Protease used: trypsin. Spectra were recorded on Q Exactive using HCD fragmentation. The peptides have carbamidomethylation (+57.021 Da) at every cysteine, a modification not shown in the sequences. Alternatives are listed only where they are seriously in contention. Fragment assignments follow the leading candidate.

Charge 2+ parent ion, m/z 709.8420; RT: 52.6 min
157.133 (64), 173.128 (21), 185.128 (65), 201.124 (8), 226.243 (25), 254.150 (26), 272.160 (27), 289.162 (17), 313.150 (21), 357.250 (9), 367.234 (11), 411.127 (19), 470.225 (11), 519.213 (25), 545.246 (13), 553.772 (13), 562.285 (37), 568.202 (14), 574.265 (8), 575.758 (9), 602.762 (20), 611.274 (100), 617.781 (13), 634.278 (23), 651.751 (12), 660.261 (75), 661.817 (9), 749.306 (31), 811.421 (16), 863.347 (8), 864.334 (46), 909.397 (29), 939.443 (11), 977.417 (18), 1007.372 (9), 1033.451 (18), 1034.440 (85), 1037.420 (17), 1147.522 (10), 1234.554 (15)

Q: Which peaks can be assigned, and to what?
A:
289.16,y2
634.28,y5
749.31,y6
864.33,y7
977.42,y8
1034.44,y9
1147.52,y10
574.27,y10^2
1234.55,y11
617.78,y11^2
185.13,b2
272.16,b3
254.15,b3-H2O
367.23,b4-H2O
157.13,a2
173.13,SI-CO internal
201.12,SI internal

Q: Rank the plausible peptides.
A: LASIGLDN[Deamidated]TEDNR
Confidence: 99%